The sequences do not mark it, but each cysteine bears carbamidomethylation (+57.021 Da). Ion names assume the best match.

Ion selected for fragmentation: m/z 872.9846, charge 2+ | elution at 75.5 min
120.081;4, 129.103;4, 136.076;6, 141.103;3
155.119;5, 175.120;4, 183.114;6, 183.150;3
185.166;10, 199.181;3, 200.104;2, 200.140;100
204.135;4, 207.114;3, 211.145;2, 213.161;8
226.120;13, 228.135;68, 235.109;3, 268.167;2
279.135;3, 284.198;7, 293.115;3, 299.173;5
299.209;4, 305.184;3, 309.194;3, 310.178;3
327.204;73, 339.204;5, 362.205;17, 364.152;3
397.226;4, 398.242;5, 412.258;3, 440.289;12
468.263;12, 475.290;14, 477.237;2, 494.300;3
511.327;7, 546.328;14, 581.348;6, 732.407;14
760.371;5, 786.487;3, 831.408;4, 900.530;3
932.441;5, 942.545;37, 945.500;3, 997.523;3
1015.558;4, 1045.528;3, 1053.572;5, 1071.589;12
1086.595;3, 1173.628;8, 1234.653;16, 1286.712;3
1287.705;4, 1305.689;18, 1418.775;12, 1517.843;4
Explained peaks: 204.135 y2; 305.184 y3; 362.205 y4; 475.290 y5; 546.328 y6; 732.407 y7; 942.545 y9; 1071.589 y10; 1234.653 y11; 1305.689 y12; 1418.775 y13; 1517.843 y14; 228.135 b2; 327.204 b3; 440.289 b4; 511.327 b5; 129.103 y1-18; 1053.572 y10-18; 309.194 b3-18; 310.178 b3-17; 494.300 b5-17; 200.140 a2; 299.209 a3; 183.150 int. PI-28; 185.166 int. IV-28; 207.114 int. AY-28; 211.145 int. PI; 213.161 int. IV; 235.109 int. AY; 293.115 int. YE; 364.152 int. AYE; 397.226 int. PIW; 468.263 int. PIWA; 477.237 int. IAYE; 581.348 int. PIWAI; 136.076 Imm-Y
Candidate sequences: {"NIVIAYEPIWAIGTGK": "99%"}
Chemical formula: C83H129N19O22 | Monoisotopic mass: 1743.9560 Da | Precursor mass error: -0.8 ppm | Matched intensity: 81% | Cleavages seen: 12 of 15 | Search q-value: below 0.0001 | Neutral mass: 1743.955 Da | Residues the ladder does not order: N1-I2, P8-I9, G15-K16
Probable second peptide in the scan: LGIPQITYAEEIISADNGEVVVKR/3 at m/z 872.14, with 175.120 y1; 284.198 b3; 786.487 y7; 900.530 y8; 1015.558 y9; 1086.595 b10; 1173.628 y11; 1286.712 y12

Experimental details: Conditions of this sample: organism: mouse cecal microbiota; treatment: 100% U-13C glucose labelling; medium: deoxygenated M9 medium with 0.3 g/L sodium thioglycolate; setting: anaerobic incubation. Protease used: trypsin. The mass spectrometer used was Orbitrap Fusion Lumos, with HCD as the fragmentation method.